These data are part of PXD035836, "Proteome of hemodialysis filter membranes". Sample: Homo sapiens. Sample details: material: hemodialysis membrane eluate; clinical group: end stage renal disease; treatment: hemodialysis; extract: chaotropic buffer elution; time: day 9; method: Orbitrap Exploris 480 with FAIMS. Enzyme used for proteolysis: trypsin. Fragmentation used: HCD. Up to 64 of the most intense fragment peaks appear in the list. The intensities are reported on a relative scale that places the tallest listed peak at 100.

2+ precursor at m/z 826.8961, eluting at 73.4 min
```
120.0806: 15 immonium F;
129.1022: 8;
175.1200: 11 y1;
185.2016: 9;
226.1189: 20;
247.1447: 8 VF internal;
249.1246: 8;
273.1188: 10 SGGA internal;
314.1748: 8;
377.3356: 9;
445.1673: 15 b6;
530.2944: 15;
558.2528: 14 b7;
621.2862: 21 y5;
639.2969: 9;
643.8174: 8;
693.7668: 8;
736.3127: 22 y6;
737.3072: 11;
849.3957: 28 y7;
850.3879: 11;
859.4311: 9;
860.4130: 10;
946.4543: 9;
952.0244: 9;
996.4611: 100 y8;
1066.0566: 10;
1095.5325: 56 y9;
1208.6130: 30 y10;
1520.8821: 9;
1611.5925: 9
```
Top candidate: GDSGGALVFLDSETER (prob. 90%)
PTMs: none; Molecular formula: C69H109N19O28; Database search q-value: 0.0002; Protein: Mannan-binding lectin serine protease 2 (MASP2, O00187); Location: 631-646; Protein's organism: Homo sapiens; Precursor neutral mass: 1651.778 Da; Residues the ladder does not order: G1-A6, S12-E15